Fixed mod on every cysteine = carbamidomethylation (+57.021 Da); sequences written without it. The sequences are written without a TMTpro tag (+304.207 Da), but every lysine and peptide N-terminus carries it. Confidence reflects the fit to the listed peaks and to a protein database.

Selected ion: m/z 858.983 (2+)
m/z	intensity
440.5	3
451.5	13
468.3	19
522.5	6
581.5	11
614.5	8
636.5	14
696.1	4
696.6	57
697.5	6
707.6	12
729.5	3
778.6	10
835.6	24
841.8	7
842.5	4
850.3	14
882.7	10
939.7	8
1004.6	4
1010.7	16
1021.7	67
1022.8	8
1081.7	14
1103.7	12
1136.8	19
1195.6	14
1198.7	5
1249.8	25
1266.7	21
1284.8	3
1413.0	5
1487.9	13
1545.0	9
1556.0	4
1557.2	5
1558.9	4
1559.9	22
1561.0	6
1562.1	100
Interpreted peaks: y1 +K (451.5), y2 +A (522.5), y3 +N (636.5), y4 +A (707.6), y5 +A (778.6), y6 +G (835.6), y7 +W (1021.7), y8 +D (1136.8), y9 +L (1249.8), b1 +Y (468.3), b2 +L (581.5), b3 +D (696.6), b4 +W (882.7), b5 +G (939.7), b6 +A (1010.7), b7 +A (1081.7), b8 +N (1195.6), b9 +A (1266.7), y7-NH3 (1004.6), a1 (440.5), precursor-H2O 2+ (850.3), b3 iso1 (697.5), y7 iso1 (1022.8)
Possible sequences:
#1 YLDWGAANAK 0.99
Chemical formula: C67[13C]14H123N15[15N]4O21
Theoretical neutral mass: 1715.9492 Da
Intensity explained: 65%
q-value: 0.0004
Protein: Gamma-crystallin B (Crygb, P04344)
Order not shown by the fragments: none

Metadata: Origin (species): Mus musculus. Conditions of this sample: material: retina; mixed conditions: nine mouse strains at 4, 12 and 18 months, both sexes, plus pooled carrier channel. Proteolysis: trypsin. Tandem mass spectra were obtained on Orbitrap Eclipse by means of CID fragmentation. Fragments were measured at unit resolution, so match them within 0.5 m/z.